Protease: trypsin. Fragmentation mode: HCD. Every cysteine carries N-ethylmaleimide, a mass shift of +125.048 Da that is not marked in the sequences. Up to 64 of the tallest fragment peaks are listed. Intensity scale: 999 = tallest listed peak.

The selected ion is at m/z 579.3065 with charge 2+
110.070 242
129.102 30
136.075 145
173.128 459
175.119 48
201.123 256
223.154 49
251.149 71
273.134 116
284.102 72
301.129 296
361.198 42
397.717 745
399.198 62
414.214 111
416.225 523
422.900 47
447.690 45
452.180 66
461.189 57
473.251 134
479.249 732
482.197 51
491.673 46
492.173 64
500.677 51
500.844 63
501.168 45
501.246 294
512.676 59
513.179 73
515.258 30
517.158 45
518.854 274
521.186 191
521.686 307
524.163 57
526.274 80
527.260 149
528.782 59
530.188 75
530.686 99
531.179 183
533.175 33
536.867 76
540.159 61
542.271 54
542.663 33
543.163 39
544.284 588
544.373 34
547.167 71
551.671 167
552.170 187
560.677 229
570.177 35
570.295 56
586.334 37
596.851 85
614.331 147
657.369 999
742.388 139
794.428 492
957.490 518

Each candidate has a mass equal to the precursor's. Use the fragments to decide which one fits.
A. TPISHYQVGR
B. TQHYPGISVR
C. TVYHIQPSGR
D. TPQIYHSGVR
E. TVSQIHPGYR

Option C.

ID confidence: confident
What each peak is: y1 = 175.119; y4 = 416.225; y5 = 544.284; y6 = 657.369; y7 = 794.428; y7 2+ = 397.717; y8 = 957.490; y8 2+ = 479.249; y9 2+ = 528.782; b2 = 201.123; b4 = 501.246; b5 = 614.331; b6 = 742.388; y4-NH3 = 399.198; y5-H2O = 526.274; y5-NH3 = 527.260; a2 = 173.128; a4 = 473.251; a5 = 586.334; internal-HI-CO = 223.154; internal-HI = 251.149; internal-YH-CO = 273.134; internal-YH = 301.129; internal-YHI = 414.214; internal-YHIQ = 542.271; H immonium = 110.070; Y immonium = 136.075